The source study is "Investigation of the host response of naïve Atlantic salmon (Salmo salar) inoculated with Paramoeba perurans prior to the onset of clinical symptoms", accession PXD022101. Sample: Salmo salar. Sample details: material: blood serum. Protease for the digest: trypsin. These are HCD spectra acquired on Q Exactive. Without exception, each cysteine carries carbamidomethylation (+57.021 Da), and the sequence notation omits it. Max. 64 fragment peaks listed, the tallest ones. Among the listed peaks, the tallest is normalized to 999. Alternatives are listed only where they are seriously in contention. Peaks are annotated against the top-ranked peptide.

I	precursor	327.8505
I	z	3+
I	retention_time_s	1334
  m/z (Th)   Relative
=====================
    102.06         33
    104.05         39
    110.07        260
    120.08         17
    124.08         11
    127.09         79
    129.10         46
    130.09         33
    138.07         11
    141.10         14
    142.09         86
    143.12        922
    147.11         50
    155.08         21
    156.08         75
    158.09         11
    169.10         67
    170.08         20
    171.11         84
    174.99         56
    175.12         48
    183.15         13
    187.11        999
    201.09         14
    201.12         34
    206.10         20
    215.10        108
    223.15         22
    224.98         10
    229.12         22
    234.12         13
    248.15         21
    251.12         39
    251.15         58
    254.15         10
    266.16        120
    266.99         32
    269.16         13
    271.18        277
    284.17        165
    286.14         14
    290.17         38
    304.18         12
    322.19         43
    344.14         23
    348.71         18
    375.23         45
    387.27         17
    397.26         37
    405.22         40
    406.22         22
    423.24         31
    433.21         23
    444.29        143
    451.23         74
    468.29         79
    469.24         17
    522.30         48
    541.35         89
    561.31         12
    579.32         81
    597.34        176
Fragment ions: 147.11 -> y1 +K | 284.17 -> y2 +H | 397.26 -> y3 +L | 468.29 -> y4 +A | 597.34 -> y5 +E | 348.71 -> y6^2+ +V | 406.22 -> y7^2+ +D | 171.11 -> b2 +GI | 286.14 -> b3 +D | 129.10 -> y1-18 | 130.09 -> y1-17 | 266.16 -> y2-18 | 579.32 -> y5-18 | 290.17 -> y5-18^2+ | 143.12 -> a2 | 322.19 -> internal ALH | 344.14 -> internal DVE | 451.23 -> internal EALH | 102.06 -> immonium E | 110.07 -> immonium H
Shortlist:
  GIDVEALHK, probability 0.99
Theoretical neutral mass: 980.5291 Da; Precursor error: +0.6 ppm; Share of listed intensity explained: 46%; Cleavages seen: 7 of 8; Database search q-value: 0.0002; Species: Salmo salar; Neutral mass: 980.530 Da; Residues the ladder does not order: G1-I2